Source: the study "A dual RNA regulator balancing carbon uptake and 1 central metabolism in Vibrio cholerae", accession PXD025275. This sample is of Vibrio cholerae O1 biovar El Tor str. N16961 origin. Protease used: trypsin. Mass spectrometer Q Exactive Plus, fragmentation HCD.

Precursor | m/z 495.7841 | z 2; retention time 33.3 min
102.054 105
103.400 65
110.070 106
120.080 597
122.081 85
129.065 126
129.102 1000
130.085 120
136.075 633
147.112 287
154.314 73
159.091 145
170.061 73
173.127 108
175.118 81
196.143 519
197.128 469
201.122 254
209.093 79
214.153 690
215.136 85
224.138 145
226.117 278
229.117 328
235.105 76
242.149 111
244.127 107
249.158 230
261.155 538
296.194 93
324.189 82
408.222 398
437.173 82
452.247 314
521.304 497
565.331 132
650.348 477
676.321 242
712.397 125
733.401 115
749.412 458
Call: QIVELFNK
Conf.: 99%
PTMs: none; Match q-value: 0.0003; From protein: Na(+)-translocating NADH-quinone reductase subunit C (nqrC, P0C6E0); Taxon: Vibrio cholerae; Neutral mass: 989.554 Da
Fragment ions:
imm. E	102.054
imm. F	120.080
y1-H2O	129.102
y1-NH3	130.085
y1	147.112
int VE-CO	201.122
a2	214.153
b2-H2O	224.138
int VE	229.117
b2	242.149
y2-NH3	244.127
y2	261.155
b3-NH3	324.189
y3	408.222
b4-H2O	452.247
y4	521.304
b5-H2O	565.331
y5	650.348
b6-H2O	712.397
y6	749.412